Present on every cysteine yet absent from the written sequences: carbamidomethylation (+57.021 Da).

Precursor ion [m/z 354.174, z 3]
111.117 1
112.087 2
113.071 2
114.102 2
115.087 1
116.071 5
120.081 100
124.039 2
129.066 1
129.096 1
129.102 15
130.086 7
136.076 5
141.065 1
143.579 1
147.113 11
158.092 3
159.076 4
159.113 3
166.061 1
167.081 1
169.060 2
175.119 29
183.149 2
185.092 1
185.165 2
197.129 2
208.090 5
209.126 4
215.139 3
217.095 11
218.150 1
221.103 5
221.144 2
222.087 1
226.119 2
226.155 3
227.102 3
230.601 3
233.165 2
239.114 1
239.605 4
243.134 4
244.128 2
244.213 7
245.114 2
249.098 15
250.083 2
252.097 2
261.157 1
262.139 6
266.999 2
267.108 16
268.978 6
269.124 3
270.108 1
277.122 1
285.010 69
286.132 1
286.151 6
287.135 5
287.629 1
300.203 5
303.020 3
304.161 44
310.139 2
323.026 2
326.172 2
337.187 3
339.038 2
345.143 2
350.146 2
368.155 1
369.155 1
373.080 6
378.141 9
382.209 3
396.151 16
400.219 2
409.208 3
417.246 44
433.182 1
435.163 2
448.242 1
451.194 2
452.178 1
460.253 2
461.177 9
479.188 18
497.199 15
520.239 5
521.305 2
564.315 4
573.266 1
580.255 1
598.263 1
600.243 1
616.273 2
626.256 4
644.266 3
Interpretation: EHETFLER [0.99]
Formula: C46H69N13O16
Calculated monoisotopic mass: 1059.4985 Da
Bonds covered: 6 of 7
From protein: Malate dehydrogenase, putative (EHI_092450, C4LV07)
Protein positions: 331-338
Protein's organism: Entamoeba histolytica
Precursor neutral mass: 1059.500 Da
Stretches of unproven order: E1-H2
Peak assignments:
y1 175.119
y2 304.161
y3 417.246
y3 2+ 209.126
y4 564.315
b2 267.108
b3 396.151
b4 497.199
b5 644.266
y1-NH3 158.092
y2-H2O 286.151
y2-NH3 287.135
y2-H2O 2+ 143.579
y3-NH3 400.219
b3-H2O 378.141
b4-H2O 479.188
b5-H2O 626.256
a2 239.114
a3 368.155
a5 616.273
int. LE-CO 215.139
int. FL-CO 233.165
int. LE 243.134
int. FL 261.157
imm(R-NH3) 112.087
imm(F) 120.081

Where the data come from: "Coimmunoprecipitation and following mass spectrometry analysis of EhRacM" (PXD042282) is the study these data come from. Sample: Entamoeba histolytica HM-1:IMSS. Conditions of this sample: strain: HM-1:IMSS; material: trophozoites; genotype: HA-EhRacM overexpression; treatment: DSP crosslinking; medium: BIS medium; extract: anti-HA co-immunoprecipitation eluate. Digestion was done with trypsin. Spectrometer: Orbitrap Fusion Lumos.